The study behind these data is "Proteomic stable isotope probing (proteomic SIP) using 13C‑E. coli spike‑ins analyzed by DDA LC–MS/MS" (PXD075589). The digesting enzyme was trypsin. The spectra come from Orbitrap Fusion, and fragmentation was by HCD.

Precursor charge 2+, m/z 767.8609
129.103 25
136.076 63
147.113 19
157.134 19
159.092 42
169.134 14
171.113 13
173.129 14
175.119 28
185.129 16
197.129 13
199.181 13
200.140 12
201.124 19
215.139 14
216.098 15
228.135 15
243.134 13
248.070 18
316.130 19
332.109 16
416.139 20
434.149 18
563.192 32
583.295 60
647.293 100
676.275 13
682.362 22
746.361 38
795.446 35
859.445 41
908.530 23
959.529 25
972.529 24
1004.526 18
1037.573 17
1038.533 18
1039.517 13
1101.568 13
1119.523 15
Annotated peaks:
159.092: Imm-W
169.134: int(VP-CO)
175.119: y1
197.129: int(VP)
215.139: int(EI-CO)
243.134: int(EI)
248.070: b2
316.130: int(WE)
416.139: b3-H2O
434.149: b3
563.192: b4
583.295: y5-CH4SO
647.293: y5
676.275: b5
682.362: y6-CH4SO
746.361: y6
795.446: y7-CH4SO
859.445: y7
908.530: y8-CH4SO
972.529: y8
1037.573: y9-CH4SO
1101.568: y9
Assignment: C(cam)SWEILVPNM(ox)NR, very strong, 99%
PTMs: carbamidomethylation on C1 and oxidation on M10; Elemental formula: C65H103N19O20S2; Intensity explained: 64%; Measured neutral mass: 1533.707 Da; Order taken from the database: C1-S2, P8-N11